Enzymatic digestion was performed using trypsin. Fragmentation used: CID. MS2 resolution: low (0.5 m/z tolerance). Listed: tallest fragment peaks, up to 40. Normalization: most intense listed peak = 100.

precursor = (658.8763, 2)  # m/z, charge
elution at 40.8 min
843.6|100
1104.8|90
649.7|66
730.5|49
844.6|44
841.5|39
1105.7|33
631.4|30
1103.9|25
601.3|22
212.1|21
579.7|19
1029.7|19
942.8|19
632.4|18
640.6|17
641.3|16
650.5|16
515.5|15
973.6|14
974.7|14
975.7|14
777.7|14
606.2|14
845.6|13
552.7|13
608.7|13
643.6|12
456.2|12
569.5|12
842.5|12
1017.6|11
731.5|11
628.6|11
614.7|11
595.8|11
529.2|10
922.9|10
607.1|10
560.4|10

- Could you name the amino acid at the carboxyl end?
  Lysine (K).

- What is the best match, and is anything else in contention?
  TGESVIVNEIKK
Estimated probability: 0.99

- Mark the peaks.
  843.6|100 y7
1104.8|90 unknown
649.7|66 prec-H2O++
730.5|49 y6
844.6|44 y7 13C
841.5|39 unknown
1105.7|33 unknown
631.4|30 y5
1103.9|25 unknown
601.3|22 unknown
212.1|21 unknown
579.7|19 unknown
1029.7|19 y9
942.8|19 y8
632.4|18 unknown
640.6|17 unknown
641.3|16 unknown
650.5|16 unknown
515.5|15 y9++
973.6|14 unknown
974.7|14 unknown
975.7|14 unknown
777.7|14 unknown
606.2|14 unknown
845.6|13 unknown
552.7|13 unknown
608.7|13 y11++
643.6|12 unknown
456.2|12 b5-H2O
569.5|12 unknown
842.5|12 unknown
1017.6|11 unknown
731.5|11 y6 13C
628.6|11 unknown
614.7|11 unknown
595.8|11 unknown
529.2|10 unknown
922.9|10 unknown
607.1|10 unknown
560.4|10 unknown

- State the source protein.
  Ribosomal protein L7Ae (rpl7AE, A0A0H3KCF6), residues 21 to 32.

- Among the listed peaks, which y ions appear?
  y5, y6, y7, y8, y9 and y11.